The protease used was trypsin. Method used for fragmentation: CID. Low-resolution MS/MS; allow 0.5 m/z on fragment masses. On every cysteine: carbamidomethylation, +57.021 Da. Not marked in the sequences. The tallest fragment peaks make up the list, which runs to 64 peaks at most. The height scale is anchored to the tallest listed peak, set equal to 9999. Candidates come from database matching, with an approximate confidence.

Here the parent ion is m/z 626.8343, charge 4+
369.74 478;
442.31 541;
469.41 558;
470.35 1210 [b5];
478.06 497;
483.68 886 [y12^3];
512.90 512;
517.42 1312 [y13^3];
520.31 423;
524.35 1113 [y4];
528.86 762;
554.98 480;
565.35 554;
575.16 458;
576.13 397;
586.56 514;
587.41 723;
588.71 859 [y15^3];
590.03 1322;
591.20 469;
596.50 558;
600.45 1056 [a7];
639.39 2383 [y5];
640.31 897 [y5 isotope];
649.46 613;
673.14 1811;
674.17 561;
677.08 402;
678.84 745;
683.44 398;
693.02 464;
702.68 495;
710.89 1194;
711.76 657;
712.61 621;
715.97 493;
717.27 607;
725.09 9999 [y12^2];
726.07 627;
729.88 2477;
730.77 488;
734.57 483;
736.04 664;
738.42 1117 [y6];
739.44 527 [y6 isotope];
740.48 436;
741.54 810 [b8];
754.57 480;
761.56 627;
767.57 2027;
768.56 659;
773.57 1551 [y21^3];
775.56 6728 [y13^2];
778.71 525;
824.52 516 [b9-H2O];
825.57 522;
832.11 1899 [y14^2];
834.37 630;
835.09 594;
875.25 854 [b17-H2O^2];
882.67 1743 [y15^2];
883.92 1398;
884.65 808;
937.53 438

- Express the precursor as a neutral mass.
  2503.308 Da, found by subtracting 1.00728 from the m/z and multiplying the difference by 4.

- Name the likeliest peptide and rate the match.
  ADIGISALTITPDRENVVDFTTR
Confidence in the match: 0.99

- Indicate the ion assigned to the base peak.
  The annotation at m/z 725.09 is y12^2, which stands for the last 12 residues (PDRENVVDFTTR), charge 2+.

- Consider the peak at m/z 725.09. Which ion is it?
  Assignment for m/z 725.09: y12^2, i.e. the last 12 residues (PDRENVVDFTTR), charge 2+.

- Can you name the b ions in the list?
  b5 and b8.